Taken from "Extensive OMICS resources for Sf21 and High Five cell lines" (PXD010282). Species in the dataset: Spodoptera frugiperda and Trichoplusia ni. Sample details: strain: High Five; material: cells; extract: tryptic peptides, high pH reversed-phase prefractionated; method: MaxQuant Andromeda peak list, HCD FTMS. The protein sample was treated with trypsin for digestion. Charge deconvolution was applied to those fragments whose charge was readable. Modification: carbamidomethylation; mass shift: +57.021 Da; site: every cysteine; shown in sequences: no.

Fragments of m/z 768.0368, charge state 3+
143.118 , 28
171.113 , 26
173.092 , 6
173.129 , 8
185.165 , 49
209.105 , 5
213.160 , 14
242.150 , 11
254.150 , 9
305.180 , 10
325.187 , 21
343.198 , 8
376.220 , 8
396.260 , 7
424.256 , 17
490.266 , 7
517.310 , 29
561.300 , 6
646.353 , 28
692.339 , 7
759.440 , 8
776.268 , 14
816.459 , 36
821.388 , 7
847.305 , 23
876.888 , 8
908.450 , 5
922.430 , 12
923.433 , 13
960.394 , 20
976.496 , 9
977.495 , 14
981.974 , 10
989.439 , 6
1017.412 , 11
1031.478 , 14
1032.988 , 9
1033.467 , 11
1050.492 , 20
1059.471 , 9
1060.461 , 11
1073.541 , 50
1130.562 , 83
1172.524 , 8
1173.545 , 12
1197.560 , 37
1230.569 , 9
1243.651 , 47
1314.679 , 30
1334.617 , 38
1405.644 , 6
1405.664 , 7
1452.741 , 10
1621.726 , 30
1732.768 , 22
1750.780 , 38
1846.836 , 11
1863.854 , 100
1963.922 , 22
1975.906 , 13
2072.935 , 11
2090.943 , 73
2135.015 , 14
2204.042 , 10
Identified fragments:
ion	m/z
y5	517.31
y6 +E	646.35
y7 +L	759.44
y8 +G	816.46
y9 +C	976.50
y10 +P	1073.54
y11 +G	1130.56
y12 +L	1243.65
y13 +A	1314.68
b2 +VI	213.16
b9	1059.47
y19-NH3	2072.94
a2	185.17
int(ALG)	242.15
int(GALT)	343.20
Proposed peptides:
1. VIDCTFDHALGPCGLEGALTR, 99%
PTMs: only the fixed ones; Molecular formula: C98H156N28O32S2; Error: +0.2 ppm; Explained intensity: 34%; Backbone bonds with an ion: 10 of 20; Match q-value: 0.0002; From protein: glutamate synthase (NADH) (LOC113502498, A0A7E5WIC2); Protein's organism: Trichoplusia ni; Measured neutral mass: 2301.089 Da